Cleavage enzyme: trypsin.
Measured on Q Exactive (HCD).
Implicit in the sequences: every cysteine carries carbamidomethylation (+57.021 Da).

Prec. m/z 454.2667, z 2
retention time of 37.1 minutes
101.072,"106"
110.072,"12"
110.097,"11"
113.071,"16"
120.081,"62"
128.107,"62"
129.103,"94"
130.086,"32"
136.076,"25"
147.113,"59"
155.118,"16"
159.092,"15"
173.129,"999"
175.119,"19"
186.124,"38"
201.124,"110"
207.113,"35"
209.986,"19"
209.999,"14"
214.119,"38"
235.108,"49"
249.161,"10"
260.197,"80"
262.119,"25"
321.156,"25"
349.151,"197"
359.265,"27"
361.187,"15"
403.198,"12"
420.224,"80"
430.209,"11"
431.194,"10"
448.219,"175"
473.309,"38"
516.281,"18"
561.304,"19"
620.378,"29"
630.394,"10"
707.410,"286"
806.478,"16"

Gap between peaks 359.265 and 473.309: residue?
The interval measures 114.044 and matches asparagine (N), residue mass 114.043.

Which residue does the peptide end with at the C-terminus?
K (lysine).

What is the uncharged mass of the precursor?
Using (m/z − 1.00728) × 2, the mass is 906.519 Da.

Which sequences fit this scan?
TVSFNVIK
Estimated probability: 99%

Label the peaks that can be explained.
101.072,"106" ?
110.072,"12" ?
110.097,"11" ?
113.071,"16" ?
120.081,"62" imm(F)
128.107,"62" ?
129.103,"94" y1-H2O
130.086,"32" y1-NH3
136.076,"25" ?
147.113,"59" y1
155.118,"16" ?
159.092,"15" ?
173.129,"999" a2
175.119,"19" ?
186.124,"38" internal-NV-CO
201.124,"110" b2
207.113,"35" internal-SF-CO
209.986,"19" ?
209.999,"14" ?
214.119,"38" internal-NV
235.108,"49" internal-SF
249.161,"10" ?
260.197,"80" y2
262.119,"25" internal-FN
321.156,"25" ?
349.151,"197" internal-SFN
359.265,"27" y3
361.187,"15" internal-FNV
403.198,"12" ?
420.224,"80" ?
430.209,"11" ?
431.194,"10" ?
448.219,"175" internal-VSFN
473.309,"38" y4
516.281,"18" ?
561.304,"19" ?
620.378,"29" y5
630.394,"10" ?
707.410,"286" y6
806.478,"16" y7